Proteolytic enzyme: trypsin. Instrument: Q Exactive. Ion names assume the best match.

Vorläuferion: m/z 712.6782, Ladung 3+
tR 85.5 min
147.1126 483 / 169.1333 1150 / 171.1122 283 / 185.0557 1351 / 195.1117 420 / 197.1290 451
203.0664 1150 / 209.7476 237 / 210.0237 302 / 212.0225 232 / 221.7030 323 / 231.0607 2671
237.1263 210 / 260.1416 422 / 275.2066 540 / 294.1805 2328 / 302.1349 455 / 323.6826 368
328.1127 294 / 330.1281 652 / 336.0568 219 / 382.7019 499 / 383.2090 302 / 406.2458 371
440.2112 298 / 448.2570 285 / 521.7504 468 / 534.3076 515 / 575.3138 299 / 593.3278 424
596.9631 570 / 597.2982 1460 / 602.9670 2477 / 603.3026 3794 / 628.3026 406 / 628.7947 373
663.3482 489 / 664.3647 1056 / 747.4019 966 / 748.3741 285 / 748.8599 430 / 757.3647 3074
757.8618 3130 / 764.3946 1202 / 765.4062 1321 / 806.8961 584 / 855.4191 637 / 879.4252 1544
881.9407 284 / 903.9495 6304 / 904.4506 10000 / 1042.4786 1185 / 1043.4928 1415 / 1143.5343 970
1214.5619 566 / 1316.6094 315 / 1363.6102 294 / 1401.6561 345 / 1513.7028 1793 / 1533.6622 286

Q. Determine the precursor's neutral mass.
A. 2135.013 Da, calculated as (m/z − 1.00728) × 3.

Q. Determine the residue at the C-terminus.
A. The residue is lysine (K).

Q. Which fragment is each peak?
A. y_1 (147.1126), y_2 (275.2066), y_3 (406.2458), y_4 (534.3076), y_5 (663.3482), y_6 (764.3946), y_6++ (382.7019), y_7 (879.4252), y_7++ (440.2112), y_8 (1042.4786), y_8++ (521.7504), y_9 (1143.5343), y_10 (1214.5619), y_13 (1513.7028), y_13++ (757.3647), y_14++ (806.8961), y_15++ (855.4191), y_16++ (903.9495), y_16+++ (602.9670), b_2 (231.0607), b_3 (330.1281), y_3-NH3++ (195.1117), y_13-NH3++ (748.8599), b_9-H2O (904.4506), a_2 (203.0664), a_3 (302.1349), internal VP-CO (169.1333), internal VP (197.1290), internal MK (260.1416), internal VPP (294.1805), internal PPVPTT (593.3278), y_16+++ 13C (603.3026), y_13++ 13C (757.8618)

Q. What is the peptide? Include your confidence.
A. {"DDVPPVPTTATYDTEQMKK": "almost certain, 99%"}